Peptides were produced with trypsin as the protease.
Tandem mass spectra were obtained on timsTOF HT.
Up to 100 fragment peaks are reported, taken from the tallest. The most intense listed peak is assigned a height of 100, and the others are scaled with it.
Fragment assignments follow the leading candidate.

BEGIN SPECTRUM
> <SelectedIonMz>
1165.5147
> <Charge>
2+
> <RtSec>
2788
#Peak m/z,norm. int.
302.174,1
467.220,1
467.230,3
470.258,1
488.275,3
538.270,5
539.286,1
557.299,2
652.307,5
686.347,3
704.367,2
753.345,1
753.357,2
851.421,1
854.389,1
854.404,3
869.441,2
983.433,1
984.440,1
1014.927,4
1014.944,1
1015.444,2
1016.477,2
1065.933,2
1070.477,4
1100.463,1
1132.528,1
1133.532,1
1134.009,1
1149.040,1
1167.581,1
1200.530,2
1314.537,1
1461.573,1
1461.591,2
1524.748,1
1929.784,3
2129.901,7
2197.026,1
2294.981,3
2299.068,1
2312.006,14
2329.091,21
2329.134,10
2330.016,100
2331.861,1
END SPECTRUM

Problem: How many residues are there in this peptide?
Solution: Peptide length = 20 residues.

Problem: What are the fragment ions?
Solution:
mz,ion
467.22,y3
538.27,y4
652.31,y5
753.36,y6
854.40,y7
983.43,y8
1070.48,y9
1314.54,y11
1461.57,y12
1929.78,y16
1014.93,y17++
2129.90,y18
302.17,b3
488.28,b5
869.44,b8
1016.48,b9
470.26,b5-H2O
557.30,b6-H2O
704.37,b7-H2O
851.42,b8-H2O
2330.02,precursor

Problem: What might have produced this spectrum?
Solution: TVTVSSFFM[+15.9949]DESETTNAEYR [0.99]

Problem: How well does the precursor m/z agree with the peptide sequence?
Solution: +4.0 ppm, based on a calculated m/z of 1165.5101.